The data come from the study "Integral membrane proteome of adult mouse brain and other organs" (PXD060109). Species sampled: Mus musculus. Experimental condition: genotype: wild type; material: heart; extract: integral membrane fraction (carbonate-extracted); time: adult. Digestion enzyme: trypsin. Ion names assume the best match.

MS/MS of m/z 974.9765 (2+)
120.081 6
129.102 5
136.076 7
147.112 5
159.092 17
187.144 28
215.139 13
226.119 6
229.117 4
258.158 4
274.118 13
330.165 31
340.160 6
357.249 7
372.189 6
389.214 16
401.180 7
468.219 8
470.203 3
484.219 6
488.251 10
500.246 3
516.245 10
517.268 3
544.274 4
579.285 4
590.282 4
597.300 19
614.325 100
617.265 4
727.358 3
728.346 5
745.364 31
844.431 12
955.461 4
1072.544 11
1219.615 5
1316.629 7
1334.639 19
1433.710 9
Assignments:
120.08  imm F
129.10  y1-18
147.11  y1
159.09  imm W
187.14  a2
215.14  b2
226.12  int(PQ)
229.12  int(ID)
330.17  b3
340.16  int(PQN)
372.19  y3-17
389.21  y3
401.18  int(DWV)
468.22  int(PQNQ)
488.25  a4
500.25  y4-17
516.25  b4
517.27  y4
597.30  b5-18
614.33  y5
728.35  y6-17
745.36  y6
844.43  y7
955.46  y8-18
1072.54  y9
1219.62  y10
1316.63  y11-18
1334.64  y11
1433.71  y12
Possible sequences:
1. TIDWVS[+27.9949]FVEVMPQNQK [good]
Elemental formula: C88H133N21O27S
Matched intensity: 87%
Bond coverage: 12 of 15
Organism: Mus musculus
Observed mass: 1947.938 Da